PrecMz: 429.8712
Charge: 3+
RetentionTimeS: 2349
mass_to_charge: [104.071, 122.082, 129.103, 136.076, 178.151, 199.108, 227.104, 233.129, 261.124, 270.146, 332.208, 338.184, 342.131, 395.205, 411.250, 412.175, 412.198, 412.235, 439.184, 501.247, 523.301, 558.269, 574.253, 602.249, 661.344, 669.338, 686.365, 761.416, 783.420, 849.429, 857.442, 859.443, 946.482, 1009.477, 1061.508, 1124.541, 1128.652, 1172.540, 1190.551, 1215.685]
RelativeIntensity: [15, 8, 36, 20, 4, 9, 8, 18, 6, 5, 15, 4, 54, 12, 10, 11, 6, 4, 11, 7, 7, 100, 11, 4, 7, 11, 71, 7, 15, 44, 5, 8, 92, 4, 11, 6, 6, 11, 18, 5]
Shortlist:
1. PEDPYKGYRY | 0.99
Modified residues: none | Formula: C60H82N14O18 | Calculated monoisotopic mass: 1286.5932 Da | Explained intensity: 72% | Protein: Acetyl-CoA carboxylase 1 (ACACA, Q13085)
Ion assignments: 338.184 is y2, 501.247 is y3, 558.269 is y4, 686.365 is y5, 849.429 is y6, 946.482 is y7, 1061.508 is y8, 1190.551 is y9, 227.104 is b2, 342.131 is b3, 439.184 is b4, 602.249 is b5, 669.338 is y5-NH3, 1172.540 is y9-H2O, 199.108 is a2, 574.253 is a5, 233.129 is int(PY-CO), 261.124 is int(PY), 136.076 is imm Y

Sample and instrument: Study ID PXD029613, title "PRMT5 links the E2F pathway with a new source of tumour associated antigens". The origin of the sample is Homo sapiens. Sample conditions: strain: HCT116; material: colon cancer cells. Data were acquired on peptides that had not been treated with a protease. For these measurements the instrument was Orbitrap Fusion Lumos.